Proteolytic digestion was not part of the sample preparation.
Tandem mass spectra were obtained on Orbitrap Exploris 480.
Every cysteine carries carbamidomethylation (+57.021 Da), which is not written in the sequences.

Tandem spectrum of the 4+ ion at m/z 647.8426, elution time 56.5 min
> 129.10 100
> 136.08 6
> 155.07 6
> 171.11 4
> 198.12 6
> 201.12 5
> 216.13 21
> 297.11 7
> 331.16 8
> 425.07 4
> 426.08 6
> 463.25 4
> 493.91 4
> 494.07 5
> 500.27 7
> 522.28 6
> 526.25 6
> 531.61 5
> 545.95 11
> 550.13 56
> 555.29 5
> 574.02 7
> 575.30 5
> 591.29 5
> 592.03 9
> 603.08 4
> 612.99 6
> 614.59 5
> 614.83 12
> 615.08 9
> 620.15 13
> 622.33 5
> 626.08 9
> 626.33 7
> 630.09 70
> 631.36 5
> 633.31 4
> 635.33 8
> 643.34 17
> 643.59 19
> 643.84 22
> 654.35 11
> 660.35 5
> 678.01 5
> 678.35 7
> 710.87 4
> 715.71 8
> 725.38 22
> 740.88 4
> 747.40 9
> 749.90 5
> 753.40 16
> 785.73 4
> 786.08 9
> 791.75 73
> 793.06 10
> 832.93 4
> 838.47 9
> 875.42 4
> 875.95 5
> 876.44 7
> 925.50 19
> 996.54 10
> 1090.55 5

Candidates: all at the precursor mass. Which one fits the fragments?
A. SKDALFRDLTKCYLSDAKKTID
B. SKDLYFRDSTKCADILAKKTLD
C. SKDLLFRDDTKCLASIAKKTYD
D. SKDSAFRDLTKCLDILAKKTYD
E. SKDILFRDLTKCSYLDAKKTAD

Chosen: C (SKDLLFRDDTKCLASIAKKTYD). The number of matched b and y ions is 4 for A, 5 for B, 23 for C, 10 for D and 7 for E.

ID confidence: 99%
Labelled peaks: [(136.08, "imm Y"), (198.12, "b2-H2O"), (201.12, "internal SI"), (216.13, "b2"), (297.11, "y2"), (331.16, "b3"), (463.25, "y8 2+"), (493.91, "b12 3+"), (500.27, "y13 3+"), (526.25, "y4"), (531.61, "b13 3+"), (555.29, "b14 3+"), (626.08, "y21 4+"), (626.33, "y11-H2O 2+"), (635.33, "y11 2+"), (643.34, "precursor-H2O 4+"), (643.59, "precursor-NH3 4+"), (643.84, "precursor-NH3 4+ M+1"), (654.35, "y5"), (660.35, "b11 2+"), (678.01, "y17 3+"), (678.35, "y17 3+ M+1"), (715.71, "y18 3+"), (725.38, "y6"), (749.90, "y13 2+"), (753.40, "y19 3+"), (791.75, "y20 3+"), (838.47, "y7"), (875.95, "b15 2+"), (925.50, "y8"), (996.54, "y9"), (1090.55, "b9")]